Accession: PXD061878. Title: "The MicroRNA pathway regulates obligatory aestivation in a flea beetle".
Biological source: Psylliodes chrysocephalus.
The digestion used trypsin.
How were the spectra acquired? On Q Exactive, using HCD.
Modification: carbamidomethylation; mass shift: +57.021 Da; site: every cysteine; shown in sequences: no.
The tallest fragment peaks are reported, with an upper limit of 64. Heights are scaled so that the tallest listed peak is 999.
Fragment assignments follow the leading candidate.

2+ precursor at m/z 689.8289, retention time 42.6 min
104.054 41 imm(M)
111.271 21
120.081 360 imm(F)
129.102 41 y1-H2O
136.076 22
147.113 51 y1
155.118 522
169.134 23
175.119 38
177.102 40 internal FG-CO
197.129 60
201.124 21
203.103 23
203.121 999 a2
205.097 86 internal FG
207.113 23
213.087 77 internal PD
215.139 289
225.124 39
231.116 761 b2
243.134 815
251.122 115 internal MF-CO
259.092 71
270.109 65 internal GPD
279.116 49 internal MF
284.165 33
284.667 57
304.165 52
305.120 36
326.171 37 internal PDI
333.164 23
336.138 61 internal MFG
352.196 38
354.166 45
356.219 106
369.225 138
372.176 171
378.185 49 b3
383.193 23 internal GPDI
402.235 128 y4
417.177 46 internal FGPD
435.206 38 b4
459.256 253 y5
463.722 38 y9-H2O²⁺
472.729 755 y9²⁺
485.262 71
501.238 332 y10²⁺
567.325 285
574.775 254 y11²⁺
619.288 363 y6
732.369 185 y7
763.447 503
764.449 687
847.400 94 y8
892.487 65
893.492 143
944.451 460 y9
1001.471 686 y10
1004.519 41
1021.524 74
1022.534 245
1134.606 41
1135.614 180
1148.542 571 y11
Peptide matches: {"VMFGPDICGPGTK": "almost certain"}
Formula: C60H95N15O18S2
Theoretical neutral mass: 1377.6421 Da
Mass error: +0.8 ppm
Explained intensity: 59%
Backbone bonds with an ion: 9 of 12
From protein: Calreticulin (PSYICH_LOCUS3617, A0A9P0CJQ3)
Protein positions: 129-141
Organism: Psylliodes chrysocephalus
Observed mass: 1377.643 Da
Residues the ladder does not order: V1-M2, P10-T12